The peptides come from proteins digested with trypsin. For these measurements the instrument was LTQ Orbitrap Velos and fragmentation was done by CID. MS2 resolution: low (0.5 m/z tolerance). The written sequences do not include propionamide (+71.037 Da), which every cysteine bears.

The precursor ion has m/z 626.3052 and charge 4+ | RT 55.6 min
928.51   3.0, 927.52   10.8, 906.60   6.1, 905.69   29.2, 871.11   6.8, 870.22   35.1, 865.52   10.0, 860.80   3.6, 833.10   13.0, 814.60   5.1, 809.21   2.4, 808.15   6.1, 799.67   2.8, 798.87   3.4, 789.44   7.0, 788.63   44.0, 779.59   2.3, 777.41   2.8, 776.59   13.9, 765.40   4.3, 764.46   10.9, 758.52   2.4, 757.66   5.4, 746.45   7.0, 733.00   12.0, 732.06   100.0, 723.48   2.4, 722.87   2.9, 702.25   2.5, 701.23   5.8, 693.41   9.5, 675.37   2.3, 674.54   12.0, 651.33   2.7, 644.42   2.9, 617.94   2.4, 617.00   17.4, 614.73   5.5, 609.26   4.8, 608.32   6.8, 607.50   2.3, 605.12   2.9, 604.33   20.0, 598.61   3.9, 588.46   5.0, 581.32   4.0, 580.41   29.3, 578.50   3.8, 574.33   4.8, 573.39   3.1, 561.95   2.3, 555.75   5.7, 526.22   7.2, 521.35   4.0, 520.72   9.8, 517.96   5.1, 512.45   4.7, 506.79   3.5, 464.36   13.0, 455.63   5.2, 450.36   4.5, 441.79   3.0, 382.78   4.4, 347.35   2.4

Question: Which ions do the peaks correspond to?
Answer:
464.36: b8++
580.41: b5
581.32: b5 isotope
604.33: y16+++
617.00: y11++
674.54: y12++
693.41: b6
732.06: y13++
764.46: b7
765.40: b7 isotope
788.63: y14++
870.22: y15++
905.69: y16++
927.52: b8
928.51: b8 isotope

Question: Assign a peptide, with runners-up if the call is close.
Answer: EHNQAIAYLDDGTMVVVEDARR (prob. 0.99)

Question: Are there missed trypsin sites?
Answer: Uncut after R21; total 1.

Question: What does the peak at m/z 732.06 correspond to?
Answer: m/z 732.06 corresponds to y13++, i.e. the last 13 residues (DDGTMVVVEDARR), charge 2+.